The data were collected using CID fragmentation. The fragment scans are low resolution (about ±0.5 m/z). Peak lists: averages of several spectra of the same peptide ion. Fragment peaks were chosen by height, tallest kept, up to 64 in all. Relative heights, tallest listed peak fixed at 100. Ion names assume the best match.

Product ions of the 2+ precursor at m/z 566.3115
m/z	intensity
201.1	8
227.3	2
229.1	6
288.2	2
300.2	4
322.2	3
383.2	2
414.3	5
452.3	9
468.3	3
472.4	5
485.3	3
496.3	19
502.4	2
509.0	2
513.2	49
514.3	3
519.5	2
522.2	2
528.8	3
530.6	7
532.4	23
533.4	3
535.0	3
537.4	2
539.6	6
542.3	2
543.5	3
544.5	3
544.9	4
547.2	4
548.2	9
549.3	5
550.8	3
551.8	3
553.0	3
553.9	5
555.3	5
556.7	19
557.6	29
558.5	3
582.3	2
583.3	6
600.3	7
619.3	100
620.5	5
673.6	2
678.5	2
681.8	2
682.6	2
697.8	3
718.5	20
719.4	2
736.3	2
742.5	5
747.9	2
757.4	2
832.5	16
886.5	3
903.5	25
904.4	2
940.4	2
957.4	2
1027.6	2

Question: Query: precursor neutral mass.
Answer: It comes to 1130.608 Da, via (m/z − 1.00728) × 2.

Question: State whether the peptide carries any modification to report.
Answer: No, nothing to report.

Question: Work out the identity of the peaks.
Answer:
322.2: y2
532.4: y4
619.3: y5
718.5: y6
832.5: y7
903.5: y8
452.3: y8²⁺
229.1: b2
300.2: b3
414.3: b4
513.2: b5
600.3: b6
957.4: b9
886.5: y8-NH3
496.3: b5-NH3
582.3: b6-H2O
583.3: b6-NH3
201.1: a2
485.3: a5
557.6: prec-H2O²⁺
533.4: y4 13C
719.4: y6 13C
904.4: y8 13C

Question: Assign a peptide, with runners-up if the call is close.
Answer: DIANVSPLFR (99%)

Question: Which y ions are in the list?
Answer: y2, y4, y5, y6, y7 and y8.

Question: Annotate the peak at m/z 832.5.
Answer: What appears at m/z 832.5 is y7, namely the last 7 residues (NVSPLFR), charge 1+.

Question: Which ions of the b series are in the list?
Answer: b2, b3, b4, b5, b6 and b9.

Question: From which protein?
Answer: Lon protease homolog, mitochondrial (pim1, Q09769), residues 355 to 364.